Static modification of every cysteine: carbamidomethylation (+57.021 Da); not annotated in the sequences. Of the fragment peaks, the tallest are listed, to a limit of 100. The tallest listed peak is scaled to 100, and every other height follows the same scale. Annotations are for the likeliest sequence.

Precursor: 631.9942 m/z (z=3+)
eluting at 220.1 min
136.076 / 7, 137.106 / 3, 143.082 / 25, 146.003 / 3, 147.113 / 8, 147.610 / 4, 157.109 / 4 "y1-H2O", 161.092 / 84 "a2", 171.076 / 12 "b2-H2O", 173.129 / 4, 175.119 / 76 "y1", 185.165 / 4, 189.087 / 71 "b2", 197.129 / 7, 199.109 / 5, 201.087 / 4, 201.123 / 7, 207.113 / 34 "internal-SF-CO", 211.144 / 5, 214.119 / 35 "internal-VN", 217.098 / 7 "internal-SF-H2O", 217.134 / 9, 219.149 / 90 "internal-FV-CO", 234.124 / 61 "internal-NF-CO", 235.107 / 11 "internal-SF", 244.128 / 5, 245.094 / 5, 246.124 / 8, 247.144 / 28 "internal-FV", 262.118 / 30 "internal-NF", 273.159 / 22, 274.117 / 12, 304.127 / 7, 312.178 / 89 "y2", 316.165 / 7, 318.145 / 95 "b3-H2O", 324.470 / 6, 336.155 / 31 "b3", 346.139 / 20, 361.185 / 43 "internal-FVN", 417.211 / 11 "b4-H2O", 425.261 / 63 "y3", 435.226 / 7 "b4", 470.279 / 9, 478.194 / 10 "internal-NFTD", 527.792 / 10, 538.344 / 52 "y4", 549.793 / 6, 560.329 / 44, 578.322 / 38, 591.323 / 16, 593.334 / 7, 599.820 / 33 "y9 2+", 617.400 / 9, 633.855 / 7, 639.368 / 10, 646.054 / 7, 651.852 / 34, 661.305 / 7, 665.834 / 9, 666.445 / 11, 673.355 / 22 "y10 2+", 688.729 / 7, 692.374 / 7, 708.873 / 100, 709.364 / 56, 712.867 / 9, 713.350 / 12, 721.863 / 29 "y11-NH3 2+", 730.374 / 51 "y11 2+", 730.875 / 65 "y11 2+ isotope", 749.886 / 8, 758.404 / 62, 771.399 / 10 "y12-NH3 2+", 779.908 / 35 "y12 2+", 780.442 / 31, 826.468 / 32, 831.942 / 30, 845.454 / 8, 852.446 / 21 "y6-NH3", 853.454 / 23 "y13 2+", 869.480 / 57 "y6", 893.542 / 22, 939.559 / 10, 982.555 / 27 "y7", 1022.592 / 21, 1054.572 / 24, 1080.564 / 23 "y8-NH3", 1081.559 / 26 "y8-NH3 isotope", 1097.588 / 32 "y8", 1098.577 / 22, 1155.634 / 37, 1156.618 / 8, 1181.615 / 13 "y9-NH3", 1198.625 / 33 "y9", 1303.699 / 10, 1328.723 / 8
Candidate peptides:
  TSFVNFTDICK[Carbamyl]LLHR (0.90)
  [Carbamyl]-TSFVNFTDICKLLHR (0.10)
Localization is not certain.
Mods: carbamylation on K11; Formula: C84H132N24O24S; Calculated monoisotopic mass: 1892.9567 Da; Backbone bonds with an ion: 12 of 14; Taxon: Homo sapiens; Order not fixed by the main ion series: T1-S2, C10-K11

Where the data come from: Sample organism: Homo sapiens. Sample conditions: strain: LoVo. Cleaved with trypsin. The experiment used HCD for fragmentation.